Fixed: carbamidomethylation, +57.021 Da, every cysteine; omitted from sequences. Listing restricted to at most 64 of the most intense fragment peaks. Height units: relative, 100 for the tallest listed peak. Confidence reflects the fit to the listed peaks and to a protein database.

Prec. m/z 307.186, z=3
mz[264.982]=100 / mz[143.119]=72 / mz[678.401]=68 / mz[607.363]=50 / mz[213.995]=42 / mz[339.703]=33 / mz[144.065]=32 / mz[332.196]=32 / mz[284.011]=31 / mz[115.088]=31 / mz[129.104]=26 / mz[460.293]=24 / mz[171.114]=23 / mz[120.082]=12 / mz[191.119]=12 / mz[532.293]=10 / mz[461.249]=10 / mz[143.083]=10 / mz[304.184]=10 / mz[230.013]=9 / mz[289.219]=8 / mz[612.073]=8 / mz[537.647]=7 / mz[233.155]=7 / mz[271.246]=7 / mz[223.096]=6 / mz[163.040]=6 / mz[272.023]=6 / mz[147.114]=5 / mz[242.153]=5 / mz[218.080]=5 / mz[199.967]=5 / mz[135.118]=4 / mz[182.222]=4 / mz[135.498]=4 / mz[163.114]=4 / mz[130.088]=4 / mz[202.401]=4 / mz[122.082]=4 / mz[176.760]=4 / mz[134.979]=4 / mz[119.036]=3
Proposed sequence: AAVAFKNAK
Certainty: near certain, 99%
Mods: none
Molecular formula: C42H70N12O11
Backbone bonds with an ion: 6 of 8
Matched peaks:
- a2, 115.088
- immonium F, 120.082
- y1-18, 129.104
- y1-17, 130.088
- b2, 143.083
- y1, 147.114
- b3, 242.153
- y5(2+), 304.184
- y3, 332.196
- y6(2+), 339.703
- y4, 460.293
- y5, 607.363
- y6, 678.401

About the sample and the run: The sample is from Homo sapiens. Proteins were subjected to digestion with trypsin. Fragmentation type: HCD.